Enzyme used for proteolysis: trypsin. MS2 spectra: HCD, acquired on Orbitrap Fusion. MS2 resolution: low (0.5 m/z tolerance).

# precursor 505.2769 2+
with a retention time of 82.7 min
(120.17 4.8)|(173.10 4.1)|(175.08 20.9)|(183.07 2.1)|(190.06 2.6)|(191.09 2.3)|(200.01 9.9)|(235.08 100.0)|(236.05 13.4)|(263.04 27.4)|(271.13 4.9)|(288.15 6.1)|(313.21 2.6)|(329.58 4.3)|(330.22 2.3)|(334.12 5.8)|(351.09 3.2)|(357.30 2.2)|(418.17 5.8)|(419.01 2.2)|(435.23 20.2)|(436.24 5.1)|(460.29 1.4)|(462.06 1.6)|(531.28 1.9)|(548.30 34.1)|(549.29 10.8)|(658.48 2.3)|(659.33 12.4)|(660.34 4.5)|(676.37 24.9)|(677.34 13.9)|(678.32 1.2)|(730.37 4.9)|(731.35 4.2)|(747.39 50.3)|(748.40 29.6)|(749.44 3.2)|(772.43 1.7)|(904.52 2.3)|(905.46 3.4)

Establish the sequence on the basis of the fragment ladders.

With m/z 505.2769 and charge 2+, the precursor has a neutral mass of 1008.539 Da.

y ladder, read from the C-terminal end, beginning with water plus a proton (19.018):
y1 175.08: +156.06 = R
y2 288.15: +113.07 = L/I
y3 435.23: +147.08 = F
y4 548.30: +113.07 = L/I
y5 676.37: +128.07 = K/Q
y6 747.39: +71.02 = A
Between the last y ion and the whole peptide (MH+): 262.16 = a gap, perhaps D + F, or D + M(+15.99), or M + M, or V + Y

b series from the N-terminal end, starting value H+ (1.007):
b2 263.04: +262.03 = a gap, perhaps D + F, or D + M(+15.99), or M + M, or V + Y
b3 334.12: +71.08 = A
b4 462.06: +127.94 = K/Q

What the steps support is (262.03 Da)A(K/Q)LFLR; they leave the rest open. L = Leu or Ile.

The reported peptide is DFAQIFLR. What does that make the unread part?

Gap 262.03 -> DF (262.095)
Calculated mass 1008.539 Da; observed 1008.539 Da.

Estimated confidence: 99%
Fragment assignments:
immonium F: 120.17
y1: 175.08
a2: 235.08
b2: 263.04
y2-NH3: 271.13
y2: 288.15
b3: 334.12
y3-NH3: 418.17
y3-NH3 iso1: 419.01
y3: 435.23
y3 iso1: 436.24
b4: 462.06
y4-NH3: 531.28
y4: 548.30
y4 iso1: 549.29
y5-NH3: 659.33
y5-NH3 iso1: 660.34
y5: 676.37
y5 iso1: 677.34
y6-NH3: 730.37
y6: 747.39
y6 iso1: 748.40